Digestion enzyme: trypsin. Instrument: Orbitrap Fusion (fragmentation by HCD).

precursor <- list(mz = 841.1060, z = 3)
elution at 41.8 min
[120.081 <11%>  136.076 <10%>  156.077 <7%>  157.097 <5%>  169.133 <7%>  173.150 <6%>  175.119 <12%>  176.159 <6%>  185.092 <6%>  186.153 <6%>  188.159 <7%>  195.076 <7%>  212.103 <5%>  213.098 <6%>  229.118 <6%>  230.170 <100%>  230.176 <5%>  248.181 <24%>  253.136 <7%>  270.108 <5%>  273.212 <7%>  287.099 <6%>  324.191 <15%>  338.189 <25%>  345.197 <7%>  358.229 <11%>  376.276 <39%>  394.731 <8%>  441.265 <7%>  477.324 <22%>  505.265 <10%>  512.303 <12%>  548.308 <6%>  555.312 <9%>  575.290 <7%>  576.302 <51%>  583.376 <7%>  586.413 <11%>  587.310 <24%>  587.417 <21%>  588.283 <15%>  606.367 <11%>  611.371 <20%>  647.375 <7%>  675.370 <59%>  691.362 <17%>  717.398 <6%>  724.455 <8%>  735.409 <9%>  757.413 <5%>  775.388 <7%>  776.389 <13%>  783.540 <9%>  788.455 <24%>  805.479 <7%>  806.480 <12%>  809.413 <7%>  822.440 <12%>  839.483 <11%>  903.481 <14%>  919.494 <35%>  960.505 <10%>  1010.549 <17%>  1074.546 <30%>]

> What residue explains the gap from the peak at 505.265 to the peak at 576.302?
Here the gap is 71.037, a match for alanine (A) with its residue mass of 71.037.

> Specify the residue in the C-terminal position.
Lysine (K).

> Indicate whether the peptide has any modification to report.
Yes. To report: a TMT 6/10/11-plex tag on the N-terminus, oxidation on M3 and a TMT 6/10/11-plex tag on K20.

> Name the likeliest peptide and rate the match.
(tmt)-GAM(ox)AVIDGNVMAINPSEETK(tmt)
Confidence: confident, 99%

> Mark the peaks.
376.276 y1 +K(tmt), 477.324 y2 +T, 606.367 y3 +E, 735.409 y4 +E, 822.440 y5 +S, 919.494 y6 +P, 358.229 b2 +(tmt)-GA, 505.265 b3 +M(ox), 576.302 b4 +A, 675.370 b5 +V, 788.455 b6 +I, 903.481 b7 +D, 960.505 b8 +G, 1074.546 b9 +N, 717.398 y4-H2O, 441.265 b3-CH4SO, 512.303 b4-CH4SO, 611.371 b5-CH4SO, 724.455 b6-CH4SO, 839.483 b7-CH4SO, 1010.549 b9-CH4SO, 548.308 a4, 647.375 a5, 287.099 internal DGN, 230.170 intact tag

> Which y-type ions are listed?
y1, y2, y3, y4, y5 and y6.

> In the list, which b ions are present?
b2, b3, b4, b5, b6, b7, b8 and b9.

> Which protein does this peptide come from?
Clustered mitochondria protein homolog (Cluh, A0A0U1RRV5), residues 434 to 453 (shared; other genes: 1).

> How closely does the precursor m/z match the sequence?
Theoretical m/z 841.1063; mass error -0.3 ppm.